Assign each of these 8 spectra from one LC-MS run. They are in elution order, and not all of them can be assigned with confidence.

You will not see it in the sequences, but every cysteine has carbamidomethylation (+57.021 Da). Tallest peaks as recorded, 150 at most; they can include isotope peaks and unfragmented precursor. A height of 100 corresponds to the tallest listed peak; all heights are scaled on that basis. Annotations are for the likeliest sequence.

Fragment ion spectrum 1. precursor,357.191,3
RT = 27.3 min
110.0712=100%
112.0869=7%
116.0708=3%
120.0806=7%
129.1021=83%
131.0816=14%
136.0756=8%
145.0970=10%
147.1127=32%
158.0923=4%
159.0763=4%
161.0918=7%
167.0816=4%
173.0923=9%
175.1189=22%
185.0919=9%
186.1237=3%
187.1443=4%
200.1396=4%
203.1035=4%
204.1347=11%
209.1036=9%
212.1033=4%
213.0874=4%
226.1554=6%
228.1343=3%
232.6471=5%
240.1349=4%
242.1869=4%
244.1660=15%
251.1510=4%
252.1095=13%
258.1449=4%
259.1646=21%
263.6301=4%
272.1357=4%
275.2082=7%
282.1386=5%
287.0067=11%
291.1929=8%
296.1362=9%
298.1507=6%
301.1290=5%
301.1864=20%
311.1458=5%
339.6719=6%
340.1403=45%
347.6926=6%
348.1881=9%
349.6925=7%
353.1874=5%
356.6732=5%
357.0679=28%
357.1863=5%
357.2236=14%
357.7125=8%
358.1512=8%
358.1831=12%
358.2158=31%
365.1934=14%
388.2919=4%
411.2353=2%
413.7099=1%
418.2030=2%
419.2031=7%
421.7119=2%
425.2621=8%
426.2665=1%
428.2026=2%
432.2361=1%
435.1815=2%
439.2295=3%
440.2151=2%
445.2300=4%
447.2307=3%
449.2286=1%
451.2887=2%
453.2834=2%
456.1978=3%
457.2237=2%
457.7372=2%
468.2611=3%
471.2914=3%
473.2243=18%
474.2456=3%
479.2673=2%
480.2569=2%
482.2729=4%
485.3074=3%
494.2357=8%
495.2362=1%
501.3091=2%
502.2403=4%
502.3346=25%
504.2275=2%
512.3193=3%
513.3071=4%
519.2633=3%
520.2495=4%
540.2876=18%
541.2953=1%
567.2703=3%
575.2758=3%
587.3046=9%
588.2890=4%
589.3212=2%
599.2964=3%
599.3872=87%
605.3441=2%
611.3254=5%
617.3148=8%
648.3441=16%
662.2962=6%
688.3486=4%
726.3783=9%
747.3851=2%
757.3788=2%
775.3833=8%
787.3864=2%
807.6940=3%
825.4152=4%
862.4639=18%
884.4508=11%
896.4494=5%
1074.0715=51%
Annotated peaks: no ion series assigned
Shortlist: no reliable match

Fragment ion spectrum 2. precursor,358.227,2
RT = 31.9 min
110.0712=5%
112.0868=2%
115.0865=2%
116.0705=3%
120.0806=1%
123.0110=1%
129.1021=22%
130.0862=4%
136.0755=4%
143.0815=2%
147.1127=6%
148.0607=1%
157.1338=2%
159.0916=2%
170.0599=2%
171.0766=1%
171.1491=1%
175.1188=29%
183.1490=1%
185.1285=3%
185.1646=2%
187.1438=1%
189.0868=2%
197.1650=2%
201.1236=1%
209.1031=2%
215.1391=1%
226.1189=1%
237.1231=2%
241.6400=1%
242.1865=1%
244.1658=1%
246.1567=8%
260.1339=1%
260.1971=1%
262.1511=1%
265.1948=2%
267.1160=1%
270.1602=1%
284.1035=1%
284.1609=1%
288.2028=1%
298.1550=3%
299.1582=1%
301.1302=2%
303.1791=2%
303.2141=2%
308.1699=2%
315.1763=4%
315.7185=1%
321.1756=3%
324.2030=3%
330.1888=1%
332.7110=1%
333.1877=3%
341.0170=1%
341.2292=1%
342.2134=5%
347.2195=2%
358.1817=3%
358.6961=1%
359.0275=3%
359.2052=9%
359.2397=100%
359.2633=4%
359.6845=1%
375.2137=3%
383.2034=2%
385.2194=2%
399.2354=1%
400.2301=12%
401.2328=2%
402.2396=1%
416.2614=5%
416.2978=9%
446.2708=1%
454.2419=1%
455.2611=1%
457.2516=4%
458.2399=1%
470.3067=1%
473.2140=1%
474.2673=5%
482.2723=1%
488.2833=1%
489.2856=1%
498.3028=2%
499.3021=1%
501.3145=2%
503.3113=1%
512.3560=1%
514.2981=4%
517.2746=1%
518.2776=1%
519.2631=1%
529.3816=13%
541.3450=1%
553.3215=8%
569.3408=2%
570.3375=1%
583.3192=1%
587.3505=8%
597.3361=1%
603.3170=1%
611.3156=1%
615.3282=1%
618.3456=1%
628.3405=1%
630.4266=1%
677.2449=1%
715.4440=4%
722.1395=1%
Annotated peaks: no ion series assigned
Shortlist: none found

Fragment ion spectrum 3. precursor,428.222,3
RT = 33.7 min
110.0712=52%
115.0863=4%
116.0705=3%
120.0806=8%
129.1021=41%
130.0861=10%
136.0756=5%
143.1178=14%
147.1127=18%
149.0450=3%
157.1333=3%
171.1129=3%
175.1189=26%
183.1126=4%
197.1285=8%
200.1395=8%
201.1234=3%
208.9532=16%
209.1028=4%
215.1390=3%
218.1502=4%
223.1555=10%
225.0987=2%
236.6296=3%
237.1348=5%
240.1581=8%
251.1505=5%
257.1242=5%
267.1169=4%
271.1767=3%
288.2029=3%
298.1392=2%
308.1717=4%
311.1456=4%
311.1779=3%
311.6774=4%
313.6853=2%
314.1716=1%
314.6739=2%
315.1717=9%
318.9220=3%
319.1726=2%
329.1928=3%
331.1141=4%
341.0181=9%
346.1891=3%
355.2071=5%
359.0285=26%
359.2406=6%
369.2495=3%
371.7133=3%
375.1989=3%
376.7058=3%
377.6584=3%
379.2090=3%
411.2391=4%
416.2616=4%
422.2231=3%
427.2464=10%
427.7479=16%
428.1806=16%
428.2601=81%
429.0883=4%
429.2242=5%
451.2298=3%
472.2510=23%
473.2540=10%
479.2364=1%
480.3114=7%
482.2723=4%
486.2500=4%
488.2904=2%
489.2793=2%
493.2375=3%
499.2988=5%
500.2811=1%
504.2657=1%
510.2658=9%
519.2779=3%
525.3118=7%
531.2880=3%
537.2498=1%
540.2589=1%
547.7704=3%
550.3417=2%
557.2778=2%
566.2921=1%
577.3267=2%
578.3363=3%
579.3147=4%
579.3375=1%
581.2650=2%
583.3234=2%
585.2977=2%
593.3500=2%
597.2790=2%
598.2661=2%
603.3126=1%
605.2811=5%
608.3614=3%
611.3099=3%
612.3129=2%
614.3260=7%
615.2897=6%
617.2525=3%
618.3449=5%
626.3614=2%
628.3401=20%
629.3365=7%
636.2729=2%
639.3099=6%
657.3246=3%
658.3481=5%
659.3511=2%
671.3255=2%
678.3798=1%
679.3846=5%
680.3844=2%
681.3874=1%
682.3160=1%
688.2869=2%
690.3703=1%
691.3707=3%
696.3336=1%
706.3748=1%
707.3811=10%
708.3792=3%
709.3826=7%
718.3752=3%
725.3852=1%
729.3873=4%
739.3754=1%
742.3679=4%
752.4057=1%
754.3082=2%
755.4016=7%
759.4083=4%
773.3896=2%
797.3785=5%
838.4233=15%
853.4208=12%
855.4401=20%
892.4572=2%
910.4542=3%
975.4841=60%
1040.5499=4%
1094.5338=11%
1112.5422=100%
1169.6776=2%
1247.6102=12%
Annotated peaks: 175.1189 [y1], 288.2029 [y2], 359.2406 [y3], 603.3126 [y5], 759.4083 [y6], 975.4841 [y8], 1112.5422 [y9], 171.1129 [b2], 308.1717 [b3], 271.1767 [y2-NH3], 585.2977 [y5-H2O], 479.2364 [y8-H2O++], 1094.5338 [y9-H2O], 547.7704 [y9-H2O++], 143.1178 [a2], 110.0712 [H immonium]
Shortlist:
1) GLHSEREDALR (70%)

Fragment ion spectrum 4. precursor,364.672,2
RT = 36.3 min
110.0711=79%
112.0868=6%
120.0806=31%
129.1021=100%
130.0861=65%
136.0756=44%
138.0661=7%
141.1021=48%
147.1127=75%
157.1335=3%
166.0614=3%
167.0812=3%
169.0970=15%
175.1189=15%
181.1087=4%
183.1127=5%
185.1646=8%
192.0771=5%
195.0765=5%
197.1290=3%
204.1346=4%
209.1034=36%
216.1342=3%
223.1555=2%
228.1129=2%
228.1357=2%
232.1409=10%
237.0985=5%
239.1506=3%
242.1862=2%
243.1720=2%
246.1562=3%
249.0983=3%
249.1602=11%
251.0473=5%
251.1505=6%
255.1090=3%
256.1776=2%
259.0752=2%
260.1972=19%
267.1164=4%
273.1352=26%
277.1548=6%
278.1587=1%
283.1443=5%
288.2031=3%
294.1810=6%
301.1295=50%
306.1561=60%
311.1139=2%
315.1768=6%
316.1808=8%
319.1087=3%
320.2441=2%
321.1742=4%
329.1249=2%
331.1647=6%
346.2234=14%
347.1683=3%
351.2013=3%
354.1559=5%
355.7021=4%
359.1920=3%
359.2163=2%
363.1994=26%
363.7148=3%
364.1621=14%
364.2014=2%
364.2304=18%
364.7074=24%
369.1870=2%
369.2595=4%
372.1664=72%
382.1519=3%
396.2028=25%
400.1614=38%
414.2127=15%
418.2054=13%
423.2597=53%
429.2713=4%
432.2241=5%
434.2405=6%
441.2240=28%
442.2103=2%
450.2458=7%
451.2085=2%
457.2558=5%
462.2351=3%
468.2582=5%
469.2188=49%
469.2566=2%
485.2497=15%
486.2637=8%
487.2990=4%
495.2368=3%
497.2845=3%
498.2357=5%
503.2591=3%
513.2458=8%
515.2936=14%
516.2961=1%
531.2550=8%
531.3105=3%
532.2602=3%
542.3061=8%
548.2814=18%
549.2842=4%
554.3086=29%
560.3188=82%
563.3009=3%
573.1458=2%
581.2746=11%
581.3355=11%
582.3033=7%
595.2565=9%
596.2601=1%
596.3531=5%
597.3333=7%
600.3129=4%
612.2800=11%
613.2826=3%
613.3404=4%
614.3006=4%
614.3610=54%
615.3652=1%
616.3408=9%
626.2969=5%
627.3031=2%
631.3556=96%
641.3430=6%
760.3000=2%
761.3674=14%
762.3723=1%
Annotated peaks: no ion series assigned
Shortlist: no confident match

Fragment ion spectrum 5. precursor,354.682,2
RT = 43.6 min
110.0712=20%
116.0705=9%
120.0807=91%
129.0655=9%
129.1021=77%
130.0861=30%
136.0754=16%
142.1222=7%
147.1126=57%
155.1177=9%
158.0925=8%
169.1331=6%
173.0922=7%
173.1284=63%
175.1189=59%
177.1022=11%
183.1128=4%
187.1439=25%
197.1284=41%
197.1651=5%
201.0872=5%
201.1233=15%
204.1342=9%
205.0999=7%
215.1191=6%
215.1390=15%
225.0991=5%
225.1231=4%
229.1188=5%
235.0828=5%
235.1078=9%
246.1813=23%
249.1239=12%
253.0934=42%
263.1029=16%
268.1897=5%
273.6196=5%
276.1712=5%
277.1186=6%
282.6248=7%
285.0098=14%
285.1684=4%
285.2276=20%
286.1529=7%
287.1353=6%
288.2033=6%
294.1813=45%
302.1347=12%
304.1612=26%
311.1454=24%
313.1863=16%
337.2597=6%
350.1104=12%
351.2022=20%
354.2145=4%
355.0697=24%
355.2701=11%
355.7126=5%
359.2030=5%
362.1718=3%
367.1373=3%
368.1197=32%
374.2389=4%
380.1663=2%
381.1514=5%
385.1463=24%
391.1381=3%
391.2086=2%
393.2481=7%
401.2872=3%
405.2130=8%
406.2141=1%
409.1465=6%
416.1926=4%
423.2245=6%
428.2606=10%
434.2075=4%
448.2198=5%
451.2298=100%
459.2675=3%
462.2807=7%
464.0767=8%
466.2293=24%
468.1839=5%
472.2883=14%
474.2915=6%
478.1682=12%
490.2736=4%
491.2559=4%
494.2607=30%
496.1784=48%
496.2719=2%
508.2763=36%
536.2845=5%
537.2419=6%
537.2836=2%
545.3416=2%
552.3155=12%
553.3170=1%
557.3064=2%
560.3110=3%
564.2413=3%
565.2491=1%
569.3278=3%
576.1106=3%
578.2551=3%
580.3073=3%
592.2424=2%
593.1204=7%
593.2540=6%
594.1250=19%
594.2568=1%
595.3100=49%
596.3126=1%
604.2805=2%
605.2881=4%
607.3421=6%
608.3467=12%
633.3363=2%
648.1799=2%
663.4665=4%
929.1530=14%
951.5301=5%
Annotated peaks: no ion series assigned
Shortlist: no peptide assigned

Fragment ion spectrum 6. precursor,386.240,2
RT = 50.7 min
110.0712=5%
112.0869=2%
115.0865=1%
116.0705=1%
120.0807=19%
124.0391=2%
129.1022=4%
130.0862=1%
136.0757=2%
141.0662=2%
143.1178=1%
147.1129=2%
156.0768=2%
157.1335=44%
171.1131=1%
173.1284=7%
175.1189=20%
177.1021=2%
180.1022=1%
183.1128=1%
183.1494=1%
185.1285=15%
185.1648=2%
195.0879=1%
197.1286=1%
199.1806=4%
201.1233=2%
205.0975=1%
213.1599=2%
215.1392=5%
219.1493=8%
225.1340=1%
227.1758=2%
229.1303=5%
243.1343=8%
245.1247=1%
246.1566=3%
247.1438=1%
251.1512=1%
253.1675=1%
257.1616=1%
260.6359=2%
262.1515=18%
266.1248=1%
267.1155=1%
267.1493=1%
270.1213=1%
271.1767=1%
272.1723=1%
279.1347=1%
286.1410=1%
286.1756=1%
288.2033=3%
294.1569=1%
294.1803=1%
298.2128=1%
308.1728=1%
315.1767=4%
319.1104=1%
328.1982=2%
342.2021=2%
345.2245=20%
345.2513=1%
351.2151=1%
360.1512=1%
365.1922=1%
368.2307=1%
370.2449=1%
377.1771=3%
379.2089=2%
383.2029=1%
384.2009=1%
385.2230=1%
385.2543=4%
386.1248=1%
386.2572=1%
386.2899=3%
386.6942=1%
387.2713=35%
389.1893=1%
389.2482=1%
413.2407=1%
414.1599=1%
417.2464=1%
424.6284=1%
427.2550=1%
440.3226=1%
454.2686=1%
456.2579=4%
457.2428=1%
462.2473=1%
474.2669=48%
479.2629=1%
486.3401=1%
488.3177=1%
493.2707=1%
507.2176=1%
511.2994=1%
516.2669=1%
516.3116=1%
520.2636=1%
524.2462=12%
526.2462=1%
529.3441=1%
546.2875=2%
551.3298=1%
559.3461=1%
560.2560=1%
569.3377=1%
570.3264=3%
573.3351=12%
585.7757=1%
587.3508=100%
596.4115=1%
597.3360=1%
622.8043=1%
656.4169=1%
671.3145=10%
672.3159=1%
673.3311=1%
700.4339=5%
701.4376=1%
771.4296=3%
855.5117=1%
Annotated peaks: 175.1189 [y1], 246.1566 [y2], 345.2245 [y3], 474.2669 [y4], 587.3508 [y5], 294.1803 [y5++], 700.4339 [y6], 185.1285 [b2], 298.2128 [b3], 427.2550 [b4], 229.1303 [y2-NH3], 328.1982 [y3-NH3], 456.2579 [y4-H2O], 457.2428 [y4-NH3], 569.3377 [y5-H2O], 570.3264 [y5-NH3], 157.1335 [a2], 143.1178 [internal VA-CO], 171.1131 [internal VA], 199.1806 [internal LL-CO], 215.1392 [internal LE-CO], 227.1758 [internal LL], 243.1343 [internal LE], 342.2021 [internal LEV], 413.2407 [internal LEVA], 112.0869 [R-NH3 immonium], 701.4376 [y6 iso1]
Shortlist:
1) ALLEVAR (95%)

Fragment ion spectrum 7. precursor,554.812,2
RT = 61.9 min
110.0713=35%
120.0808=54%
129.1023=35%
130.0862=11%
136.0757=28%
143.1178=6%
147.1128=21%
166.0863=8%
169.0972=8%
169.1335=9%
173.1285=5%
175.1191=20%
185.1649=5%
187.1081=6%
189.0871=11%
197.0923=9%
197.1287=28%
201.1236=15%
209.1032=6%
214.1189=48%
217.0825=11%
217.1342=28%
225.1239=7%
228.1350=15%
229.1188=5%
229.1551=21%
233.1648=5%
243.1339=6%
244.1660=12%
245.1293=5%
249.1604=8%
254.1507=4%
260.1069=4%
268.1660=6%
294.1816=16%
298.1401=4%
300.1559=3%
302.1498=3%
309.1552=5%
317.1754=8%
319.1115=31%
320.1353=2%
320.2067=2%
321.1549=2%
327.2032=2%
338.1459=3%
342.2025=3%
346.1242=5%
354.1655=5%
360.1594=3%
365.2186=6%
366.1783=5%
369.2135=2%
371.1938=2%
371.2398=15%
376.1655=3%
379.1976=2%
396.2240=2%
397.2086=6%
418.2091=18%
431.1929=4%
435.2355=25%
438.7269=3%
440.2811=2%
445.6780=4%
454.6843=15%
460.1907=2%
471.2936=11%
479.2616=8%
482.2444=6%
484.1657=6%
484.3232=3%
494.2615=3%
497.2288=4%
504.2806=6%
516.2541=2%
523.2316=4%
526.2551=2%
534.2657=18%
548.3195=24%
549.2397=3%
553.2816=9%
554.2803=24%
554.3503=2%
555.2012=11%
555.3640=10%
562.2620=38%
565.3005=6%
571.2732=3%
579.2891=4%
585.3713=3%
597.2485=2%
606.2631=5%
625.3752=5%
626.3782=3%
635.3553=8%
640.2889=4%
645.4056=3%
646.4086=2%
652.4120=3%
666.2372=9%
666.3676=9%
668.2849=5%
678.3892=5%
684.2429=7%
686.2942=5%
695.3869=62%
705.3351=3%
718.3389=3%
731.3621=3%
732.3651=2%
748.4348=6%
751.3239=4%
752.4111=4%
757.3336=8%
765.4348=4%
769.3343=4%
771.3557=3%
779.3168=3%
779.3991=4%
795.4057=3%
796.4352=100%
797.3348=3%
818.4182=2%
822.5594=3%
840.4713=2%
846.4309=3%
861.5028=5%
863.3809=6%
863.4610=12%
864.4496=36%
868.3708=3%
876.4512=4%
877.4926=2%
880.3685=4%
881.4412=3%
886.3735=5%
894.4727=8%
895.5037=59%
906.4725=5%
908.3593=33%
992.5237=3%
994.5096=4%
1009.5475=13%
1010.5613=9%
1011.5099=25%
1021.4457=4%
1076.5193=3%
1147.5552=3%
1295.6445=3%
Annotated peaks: 175.1191 [y1], 435.2355 [y3], 548.3195 [y4], 695.3869 [y5], 796.4352 [y6], 895.5037 [y7], 1009.5475 [y8], 214.1189 [b2], 321.1549 [y2-NH3], 418.2091 [y3-NH3], 877.4926 [y7-H2O], 992.5237 [y8-NH3], 197.0923 [b2-NH3], 396.2240 [b4-H2O], 397.2086 [b4-NH3], 120.0808 [F immonium], 136.0757 [Y immonium]
Shortlist:
1) VNVTFLPYR (99%)

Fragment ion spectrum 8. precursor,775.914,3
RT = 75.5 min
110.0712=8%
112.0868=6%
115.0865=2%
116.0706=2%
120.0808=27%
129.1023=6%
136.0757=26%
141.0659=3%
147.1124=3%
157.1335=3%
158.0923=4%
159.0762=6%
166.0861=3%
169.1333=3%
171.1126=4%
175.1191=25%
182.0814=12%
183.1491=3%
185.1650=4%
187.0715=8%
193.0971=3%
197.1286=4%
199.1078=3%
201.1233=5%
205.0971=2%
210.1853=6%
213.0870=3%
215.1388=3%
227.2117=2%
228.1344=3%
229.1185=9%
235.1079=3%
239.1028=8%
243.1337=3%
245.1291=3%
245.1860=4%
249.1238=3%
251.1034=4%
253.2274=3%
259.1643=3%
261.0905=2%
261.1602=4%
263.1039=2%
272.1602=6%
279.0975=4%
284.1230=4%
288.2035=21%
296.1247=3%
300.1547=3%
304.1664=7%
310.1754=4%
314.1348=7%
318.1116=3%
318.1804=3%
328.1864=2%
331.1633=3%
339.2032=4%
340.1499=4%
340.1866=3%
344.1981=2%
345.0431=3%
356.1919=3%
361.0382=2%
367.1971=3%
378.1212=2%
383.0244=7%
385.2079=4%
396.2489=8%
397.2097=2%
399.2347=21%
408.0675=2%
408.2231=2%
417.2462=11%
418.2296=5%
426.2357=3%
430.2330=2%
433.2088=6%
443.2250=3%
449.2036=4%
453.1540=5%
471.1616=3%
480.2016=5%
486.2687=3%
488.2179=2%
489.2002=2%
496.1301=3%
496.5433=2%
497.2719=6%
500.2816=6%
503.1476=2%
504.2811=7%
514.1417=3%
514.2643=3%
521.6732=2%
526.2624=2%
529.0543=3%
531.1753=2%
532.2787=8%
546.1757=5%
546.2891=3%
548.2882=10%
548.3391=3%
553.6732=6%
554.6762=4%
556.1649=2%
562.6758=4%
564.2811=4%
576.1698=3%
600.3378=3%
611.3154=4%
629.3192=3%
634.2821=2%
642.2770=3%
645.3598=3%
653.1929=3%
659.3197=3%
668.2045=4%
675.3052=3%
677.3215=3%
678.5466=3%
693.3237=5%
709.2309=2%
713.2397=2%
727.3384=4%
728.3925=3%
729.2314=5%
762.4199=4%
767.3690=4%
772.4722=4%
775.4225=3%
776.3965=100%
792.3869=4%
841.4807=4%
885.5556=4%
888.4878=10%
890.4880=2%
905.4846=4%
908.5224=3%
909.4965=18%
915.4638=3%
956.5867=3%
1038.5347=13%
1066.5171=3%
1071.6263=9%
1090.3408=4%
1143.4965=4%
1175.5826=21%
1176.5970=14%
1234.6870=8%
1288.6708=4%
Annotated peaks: no ion series assigned
Shortlist: not identified

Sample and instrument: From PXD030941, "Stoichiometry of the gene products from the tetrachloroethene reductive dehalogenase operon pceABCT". Digestion protease: trypsin. Mass spectrometer used: Orbitrap Exploris 480.